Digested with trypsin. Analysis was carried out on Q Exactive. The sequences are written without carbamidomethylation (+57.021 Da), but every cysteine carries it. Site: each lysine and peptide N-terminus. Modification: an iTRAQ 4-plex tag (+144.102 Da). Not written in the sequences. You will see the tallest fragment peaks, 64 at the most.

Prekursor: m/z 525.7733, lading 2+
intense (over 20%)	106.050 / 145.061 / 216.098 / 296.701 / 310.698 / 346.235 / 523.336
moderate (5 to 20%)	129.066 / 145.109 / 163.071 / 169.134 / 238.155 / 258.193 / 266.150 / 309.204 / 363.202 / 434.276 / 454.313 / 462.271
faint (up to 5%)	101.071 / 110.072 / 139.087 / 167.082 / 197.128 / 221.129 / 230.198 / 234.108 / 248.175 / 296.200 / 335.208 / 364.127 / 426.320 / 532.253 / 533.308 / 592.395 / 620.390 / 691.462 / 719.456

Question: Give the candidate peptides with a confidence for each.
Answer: LPVS(ph)PVAGS
Chance of being right: 0.99

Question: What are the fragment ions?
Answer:
  106.050 y1
  145.061 y2-H2O
  145.109 intact tag
  163.071 y2
  216.098 y3-H2O
  230.198 a1
  234.108 y3
  258.193 b1
  364.127 int. PVS(ph)
  426.320 a3
  454.313 b3
  523.336 b4-H3PO4
  620.390 b5-H3PO4
  719.456 b6-H3PO4

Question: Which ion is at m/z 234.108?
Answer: The peak at m/z 234.108 is assigned to y3, which represents the last 3 residues (AGS), charge 1+.

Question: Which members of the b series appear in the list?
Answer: b1 and b3.